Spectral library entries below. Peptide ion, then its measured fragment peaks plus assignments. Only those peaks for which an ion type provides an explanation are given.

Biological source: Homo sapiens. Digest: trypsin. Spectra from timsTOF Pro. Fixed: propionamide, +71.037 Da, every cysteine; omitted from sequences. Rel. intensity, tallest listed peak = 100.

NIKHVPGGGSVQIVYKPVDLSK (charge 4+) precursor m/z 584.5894
234.143, 8 = y2
356.232, 6 = b3
425.239, 25 = internal PVDL
462.258, 16 = y4
465.252, 6 = b10-H2O++
475.275, 11 = y8++
493.293, 59 = b4
512.269, 7 = internal PVDLS
564.363, 39 = a5
581.995, 7 = y17+++
587.828, 11 = b12++
592.362, 40 = b5
640.369, 20 = y6-H2O
658.377, 100 = y6
786.469, 47 = y7
795.437, 27 = y15++
815.458, 11 = y16-NH3++
949.535, 32 = y8
1030.585, 9 = y9-H2O
1046.572, 10 = b11
1048.589, 19 = y9
1174.627, 7 = b12
Conf.: confident

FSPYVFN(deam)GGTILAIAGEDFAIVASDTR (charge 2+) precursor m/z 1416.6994
391.193, 17 = y3
467.230, 24 = a4
478.228, 22 = y4
495.222, 45 = b4
549.267, 100 = y5
594.296, 74 = b5
648.330, 80 = y6
723.339, 17 = b6-H2O
761.409, 22 = y7
832.464, 15 = y8
856.389, 64 = b7
895.394, 15 = b8-H2O
913.406, 29 = b8
1046.547, 19 = y21++
1071.470, 25 = b10
1169.602, 25 = y23++
1184.553, 33 = b11
1280.616, 65 = y12
1297.656, 55 = b12
1299.656, 61 = y25++
1351.647, 39 = y13
1408.182, 35 = p-NH3++
1481.746, 29 = b14
1482.760, 34 = b14 M+1
1552.775, 17 = b15
Conf.: confident